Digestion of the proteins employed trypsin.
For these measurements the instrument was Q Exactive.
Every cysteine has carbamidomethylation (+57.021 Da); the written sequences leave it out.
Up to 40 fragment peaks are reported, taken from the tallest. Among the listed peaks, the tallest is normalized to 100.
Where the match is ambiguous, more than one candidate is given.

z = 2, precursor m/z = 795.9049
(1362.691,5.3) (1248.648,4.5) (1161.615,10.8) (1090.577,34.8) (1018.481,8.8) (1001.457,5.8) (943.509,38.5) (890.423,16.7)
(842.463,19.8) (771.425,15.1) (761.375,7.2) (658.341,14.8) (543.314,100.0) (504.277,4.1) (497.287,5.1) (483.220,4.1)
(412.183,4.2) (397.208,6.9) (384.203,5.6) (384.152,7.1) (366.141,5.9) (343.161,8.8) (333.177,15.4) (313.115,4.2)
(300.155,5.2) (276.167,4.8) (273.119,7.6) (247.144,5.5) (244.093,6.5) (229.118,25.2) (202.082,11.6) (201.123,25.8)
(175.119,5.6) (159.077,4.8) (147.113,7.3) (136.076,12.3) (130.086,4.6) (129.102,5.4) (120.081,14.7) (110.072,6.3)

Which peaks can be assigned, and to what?
147.113 y1; 333.177 y3; 543.314 y5; 658.341 y6; 771.425 y7; 842.463 y8; 943.509 y9; 1090.577 y10; 1161.615 y11; 1248.648 y12; 1362.691 y13; 229.118 b2; 343.161 b3; 129.102 y1-H2O; 130.086 y1-NH3; 412.183 b4-H2O; 483.220 b5-H2O; 201.123 a2; 159.077 internal SA; 202.082 internal NS; 244.093 internal EN; 273.119 internal NSA; 300.155 internal ALD; 397.208 internal ALDP; 120.081 immonium F

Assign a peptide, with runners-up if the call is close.
VENSAFTALDPLGEK
Estimated probability: 0.99
Alternative assignments: none close